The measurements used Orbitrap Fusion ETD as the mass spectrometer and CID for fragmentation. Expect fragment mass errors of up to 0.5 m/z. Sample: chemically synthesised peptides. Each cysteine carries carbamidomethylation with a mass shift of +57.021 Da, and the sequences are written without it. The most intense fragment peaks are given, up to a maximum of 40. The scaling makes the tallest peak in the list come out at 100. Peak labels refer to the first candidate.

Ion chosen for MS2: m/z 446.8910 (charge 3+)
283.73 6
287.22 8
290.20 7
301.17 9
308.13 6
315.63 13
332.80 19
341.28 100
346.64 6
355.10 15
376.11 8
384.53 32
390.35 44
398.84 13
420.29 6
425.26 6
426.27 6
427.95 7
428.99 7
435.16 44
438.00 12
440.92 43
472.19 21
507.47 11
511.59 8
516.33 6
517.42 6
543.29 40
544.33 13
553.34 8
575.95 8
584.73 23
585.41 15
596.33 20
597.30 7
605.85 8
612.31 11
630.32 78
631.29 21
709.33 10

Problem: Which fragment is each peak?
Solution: 472.19 is y4 | 543.29 is y5 | 630.32 is y6 | 315.63 is y6 2+ | 516.33 is y9 2+ | 584.73 is y10 2+ | 308.13 is b3 | 596.33 is b5 | 709.33 is b6 | 355.10 is b6 2+ | 398.84 is b7 2+ | 553.34 is b10 2+ | 612.31 is y6-H2O | 575.95 is y10-H2O 2+ | 290.20 is b3-H2O | 425.26 is b8-H2O 2+ | 390.35 is y10 3+ or b7-NH3 2+ | 440.92 is precursor-H2O 3+ | 544.33 is y5 iso1 | 597.30 is b5 iso1 | 631.29 is y6 iso1

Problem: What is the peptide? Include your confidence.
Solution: GLHQCLSATHSK
ID confidence: 0.99

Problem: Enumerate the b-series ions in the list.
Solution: b3, b5, b6, b7 and b10.

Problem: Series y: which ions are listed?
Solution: y4, y5, y6, y9 and y10.

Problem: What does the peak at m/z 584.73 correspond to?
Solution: The identity of the m/z 584.73 peak is y10 2+: the last 10 residues (HQCLSATHSK), charge 2+.